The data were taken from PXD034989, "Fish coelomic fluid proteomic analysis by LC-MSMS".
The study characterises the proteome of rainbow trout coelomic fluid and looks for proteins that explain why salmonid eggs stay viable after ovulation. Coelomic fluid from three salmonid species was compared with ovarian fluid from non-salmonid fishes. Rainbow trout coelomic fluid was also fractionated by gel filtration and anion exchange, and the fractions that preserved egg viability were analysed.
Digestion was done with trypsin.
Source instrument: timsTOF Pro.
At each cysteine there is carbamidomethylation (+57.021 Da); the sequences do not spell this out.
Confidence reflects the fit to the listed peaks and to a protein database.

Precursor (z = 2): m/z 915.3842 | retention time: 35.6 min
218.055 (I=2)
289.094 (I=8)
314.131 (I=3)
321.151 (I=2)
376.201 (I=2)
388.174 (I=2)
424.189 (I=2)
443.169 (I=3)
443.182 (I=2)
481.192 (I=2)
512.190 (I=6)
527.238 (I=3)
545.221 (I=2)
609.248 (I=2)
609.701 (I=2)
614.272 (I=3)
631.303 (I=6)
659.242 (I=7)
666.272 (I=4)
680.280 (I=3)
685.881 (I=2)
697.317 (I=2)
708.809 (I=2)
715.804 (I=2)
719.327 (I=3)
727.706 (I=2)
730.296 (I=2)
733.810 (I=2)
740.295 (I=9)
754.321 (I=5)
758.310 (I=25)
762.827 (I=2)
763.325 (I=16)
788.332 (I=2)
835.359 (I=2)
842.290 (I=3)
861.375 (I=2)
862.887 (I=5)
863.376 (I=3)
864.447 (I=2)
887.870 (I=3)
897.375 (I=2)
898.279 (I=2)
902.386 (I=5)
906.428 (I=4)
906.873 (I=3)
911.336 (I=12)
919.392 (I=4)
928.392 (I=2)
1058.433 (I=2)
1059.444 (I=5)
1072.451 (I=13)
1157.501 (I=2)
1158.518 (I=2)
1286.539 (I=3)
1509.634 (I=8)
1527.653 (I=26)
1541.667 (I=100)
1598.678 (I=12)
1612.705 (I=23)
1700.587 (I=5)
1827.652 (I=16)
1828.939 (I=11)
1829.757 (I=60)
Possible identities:
#1 GCAPGSELGSTFCAQCK - 90%
Modifications: only the fixed ones
Error: -0.2 ppm
Share of listed intensity explained: 47%
Bonds covered: 6 of 16
Observed mass: 1828.754 Da
Fragment matches:
218.055 (I=2) <b_2>
289.094 (I=8) <b_3>
314.131 (I=3) <none>
321.151 (I=2) <none>
376.201 (I=2) <none>
388.174 (I=2) <none>
424.189 (I=2) <none>
443.169 (I=3) <b_5>
443.182 (I=2) <none>
481.192 (I=2) <none>
512.190 (I=6) <b_6-H2O>
527.238 (I=3) <none>
545.221 (I=2) <none>
609.248 (I=2) <none>
609.701 (I=2) <none>
614.272 (I=3) <none>
631.303 (I=6) <none>
659.242 (I=7) <b_7>
666.272 (I=4) <y_5>
680.280 (I=3) <none>
685.881 (I=2) <none>
697.317 (I=2) <none>
708.809 (I=2) <none>
715.804 (I=2) <none>
719.327 (I=3) <none>
727.706 (I=2) <none>
730.296 (I=2) <none>
733.810 (I=2) <none>
740.295 (I=9) <none>
754.321 (I=5) <b_8-H2O>
758.310 (I=25) <none>
762.827 (I=2) <y_14-NH3++>
763.325 (I=16) <none>
788.332 (I=2) <none>
835.359 (I=2) <none>
842.290 (I=3) <none>
861.375 (I=2) <none>
862.887 (I=5) <none>
863.376 (I=3) <none>
864.447 (I=2) <none>
887.870 (I=3) <none>
897.375 (I=2) <none>
898.279 (I=2) <none>
902.386 (I=5) <none>
906.428 (I=4) <none>
906.873 (I=3) <prec-NH3++>
911.336 (I=12) <none>
919.392 (I=4) <none>
928.392 (I=2) <none>
1058.433 (I=2) <y_9>
1059.444 (I=5) <none>
1072.451 (I=13) <none>
1157.501 (I=2) <none>
1158.518 (I=2) <none>
1286.539 (I=3) <none>
1509.634 (I=8) <none>
1527.653 (I=26) <none>
1541.667 (I=100) <y_14>
1598.678 (I=12) <none>
1612.705 (I=23) <y_15>
1700.587 (I=5) <none>
1827.652 (I=16) <none>
1828.939 (I=11) <none>
1829.757 (I=60) <prec>